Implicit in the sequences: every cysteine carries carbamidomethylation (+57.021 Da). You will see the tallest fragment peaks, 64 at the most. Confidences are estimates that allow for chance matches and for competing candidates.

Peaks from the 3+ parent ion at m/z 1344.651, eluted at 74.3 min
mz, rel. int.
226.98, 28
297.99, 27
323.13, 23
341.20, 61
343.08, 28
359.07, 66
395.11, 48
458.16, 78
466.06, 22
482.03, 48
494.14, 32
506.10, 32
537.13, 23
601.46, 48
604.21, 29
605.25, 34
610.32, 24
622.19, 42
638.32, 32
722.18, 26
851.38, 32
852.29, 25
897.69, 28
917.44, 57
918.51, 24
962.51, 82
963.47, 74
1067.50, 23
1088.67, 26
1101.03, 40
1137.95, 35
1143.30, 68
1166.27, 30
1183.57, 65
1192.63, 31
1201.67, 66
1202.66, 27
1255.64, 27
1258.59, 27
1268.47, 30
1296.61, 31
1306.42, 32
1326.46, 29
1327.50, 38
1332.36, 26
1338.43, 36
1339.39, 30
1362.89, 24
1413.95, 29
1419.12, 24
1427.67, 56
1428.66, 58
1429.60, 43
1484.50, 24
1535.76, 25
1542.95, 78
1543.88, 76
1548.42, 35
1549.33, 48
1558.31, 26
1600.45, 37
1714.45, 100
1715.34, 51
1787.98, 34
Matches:
  DDQVFPMN[+0.9840]PPKYDKIEDMAMMTHLHEPAVLYNLK [fair]
  DDQVFPMNPPKYDKIEDMAMMTHLHEPAVLYNLK as its M+1 isotope [speculative]
The extra dalton could be deamidation or an isotope peak.
Identified fragments (best match): {"359.07": "b(3)+", "458.16": "b(4)+", "537.13": "y(4)+", "605.25": "b(5)+", "917.44": "y(8)+", "918.51": "y(8)+ isotope", "1067.50": "y(27)+++", "1143.30": "y(29)+++", "1166.27": "b(30)+++", "1183.57": "y(10)+", "1192.63": "y(30)+++", "1258.59": "b(32)+++", "1296.61": "y(11)+", "1306.42": "y(33)+++", "1542.95": "y(26)++", "1548.42": "b(13)+", "1549.33": "b(26)-H2O++", "1558.31": "b(26)++", "1600.45": "y(27)++", "1714.45": "y(29)++", "1787.98": "y(30)++"}

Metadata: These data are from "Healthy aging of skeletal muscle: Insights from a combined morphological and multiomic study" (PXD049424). organism=Homo sapiens. Conditions of this sample: material: skeletal muscle biopsy; clinical group: healthy (no neuromuscular disorder); extract: whole tissue protein lysate, tryptic digest. The protein sample was treated with trypsin for digestion. The measurements used Orbitrap Fusion Lumos as the mass spectrometer and HCD for fragmentation. Low-resolution MS/MS; allow 0.5 m/z on fragment masses.